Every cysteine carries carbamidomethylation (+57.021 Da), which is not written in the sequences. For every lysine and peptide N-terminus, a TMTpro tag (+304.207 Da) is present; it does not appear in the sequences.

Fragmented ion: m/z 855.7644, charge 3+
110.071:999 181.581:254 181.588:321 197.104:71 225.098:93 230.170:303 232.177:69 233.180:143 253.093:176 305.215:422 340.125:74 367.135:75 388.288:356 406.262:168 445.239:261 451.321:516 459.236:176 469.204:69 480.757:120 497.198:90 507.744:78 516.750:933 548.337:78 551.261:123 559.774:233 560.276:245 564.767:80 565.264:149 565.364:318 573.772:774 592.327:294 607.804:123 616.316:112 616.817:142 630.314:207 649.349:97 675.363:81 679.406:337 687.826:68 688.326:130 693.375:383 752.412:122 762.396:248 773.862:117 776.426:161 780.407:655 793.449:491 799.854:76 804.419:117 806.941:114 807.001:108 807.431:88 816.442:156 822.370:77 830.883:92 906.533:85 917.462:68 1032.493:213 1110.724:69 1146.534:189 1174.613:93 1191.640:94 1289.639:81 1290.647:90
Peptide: TGETSHDNIN[Deamidated]GNNINNNK
Estimated probability: 98%
Modified residues: deamidation on N10; Formula: C92[13C]14H171N29[15N]4O40; Precursor mass error: +0.1 ppm; Explained intensity: 68%; Bond coverage: 14 of 17; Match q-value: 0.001; From protein: mRNA-decapping enzyme subunit 1, putative (PF3D7_1032100, Q8IJ85); Residues the ladder does not order: G2-E3, G11-N13
Fragment matches: {"Imm-H": 110.071, "internal-SH-CO": 197.104, "internal-SH": 225.098, "internal-HD": 253.093, "intact tag": 305.215, "internal-SHD": 340.125, "internal-HDN": 367.135, "b1": 406.262, "y1": 451.321, "b6^2+": 459.236, "b7-H2O^2+": 507.744, "b7^2+": 516.750, "y2-NH3": 548.337, "b8-H2O^2+": 564.767, "b8-NH3^2+": 565.264, "y2": 565.364, "b8^2+": 573.772, "b3": 592.327, "b9^2+": 630.314, "b4-H2O": 675.363, "y3": 679.406, "b10^2+": 687.826, "b4": 693.375, "a5": 752.412, "b5-H2O": 762.396, "y4-NH3": 776.426, "b5": 780.407, "y4": 793.449, "y5": 906.533, "b6": 917.462, "b7": 1032.493, "b8": 1146.534, "y8-NH3": 1174.613, "y8": 1191.640, "y9-NH3": 1289.639, "y9-NH3 iso1": 1290.647}

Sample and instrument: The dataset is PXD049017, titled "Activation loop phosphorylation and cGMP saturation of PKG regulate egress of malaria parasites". Taxonomy: Plasmodium falciparum 3D7. Experimental condition: strain: 3D7; material: schizonts; treatment: compound 2 for 2 h then washout for 15 min; extract: phosphopeptides (SMOAC TiO2 and Fe-NTA), high pH reversed-phase fraction; tmt mix: PKG-GFP control, pkg T695A and pkg T695E lines (rapamycin treated), 3 biological x 2 technical replicates; fraction: 4. Proteolysis was carried out with trypsin. Precursors were fragmented using HCD; instrument: Orbitrap Eclipse.